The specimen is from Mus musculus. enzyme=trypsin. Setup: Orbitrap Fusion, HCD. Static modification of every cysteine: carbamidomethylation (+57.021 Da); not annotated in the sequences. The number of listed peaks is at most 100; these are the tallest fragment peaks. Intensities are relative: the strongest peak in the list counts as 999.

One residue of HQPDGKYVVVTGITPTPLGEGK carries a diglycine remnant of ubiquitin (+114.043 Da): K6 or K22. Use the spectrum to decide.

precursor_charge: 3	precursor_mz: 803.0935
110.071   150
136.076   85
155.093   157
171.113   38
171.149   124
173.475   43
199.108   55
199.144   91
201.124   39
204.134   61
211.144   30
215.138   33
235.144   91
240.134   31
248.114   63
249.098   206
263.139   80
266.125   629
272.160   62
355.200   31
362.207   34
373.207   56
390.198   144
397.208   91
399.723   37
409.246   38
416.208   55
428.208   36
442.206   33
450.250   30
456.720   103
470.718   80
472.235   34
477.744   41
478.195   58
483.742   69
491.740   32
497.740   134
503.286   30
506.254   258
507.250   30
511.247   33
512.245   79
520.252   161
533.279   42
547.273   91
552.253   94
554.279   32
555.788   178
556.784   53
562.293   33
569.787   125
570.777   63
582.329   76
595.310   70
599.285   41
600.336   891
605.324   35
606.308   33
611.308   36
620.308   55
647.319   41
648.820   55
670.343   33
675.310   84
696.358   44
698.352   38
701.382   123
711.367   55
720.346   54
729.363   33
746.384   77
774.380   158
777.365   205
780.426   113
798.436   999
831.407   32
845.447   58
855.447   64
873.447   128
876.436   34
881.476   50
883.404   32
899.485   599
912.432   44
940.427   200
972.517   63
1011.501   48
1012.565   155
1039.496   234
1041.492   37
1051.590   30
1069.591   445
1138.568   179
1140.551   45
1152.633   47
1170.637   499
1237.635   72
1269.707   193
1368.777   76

Site: K6. Peptide: HQPDGK(gg)YVVVTGITPTPLGEGK. Checked against y6 at 600.336, y8 at 798.436 and y9 at 899.485: K6 fits, no fit for K22.

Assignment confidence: firm
Fragment ions: 110.071 (immonium H), 136.076 (immonium Y), 171.113 (int. GI), 171.149 (int. VV-CO), 199.108 (int. TP), 199.144 (int. VV), 201.124 (int. VT), 204.134 (y2), 211.144 (int. PL), 215.138 (int. IT), 235.144 (int. YV-CO), 248.114 (b2-H2O), 249.098 (b2-NH3), 263.139 (int. YV), 266.125 (b2), 272.160 (int. TGI), 362.207 (int. YVV), 373.207 (int. TGIT), 390.198 (y4), 397.208 (int. TPTP), 399.723 (y8++), 409.246 (int. PTPL), 450.250 (y9++), 470.718 (b7++), 503.286 (y5), 511.247 (b8-H2O++), 512.245 (int. PDGK(gg)), 520.252 (b8++), 569.787 (b9++), 582.329 (y6-H2O), 595.310 (int. PTPLGE), 600.336 (y6), 675.310 (int. PDGK(gg)Y), 698.352 (b12++), 701.382 (y7), 746.384 (b13-NH3++), 774.380 (int. PDGK(gg)YV), 777.365 (b6), 780.426 (y8-H2O), 798.436 (y8), 881.476 (y9-H2O), 899.485 (y9), 912.432 (a7), 940.427 (b7), 1011.501 (a8), 1012.565 (y10), 1039.496 (b8), 1051.590 (y11-H2O), 1069.591 (y11), 1138.568 (b9), 1152.633 (y12-H2O), 1170.637 (y12), 1237.635 (b10), 1269.707 (y13), 1368.777 (y14)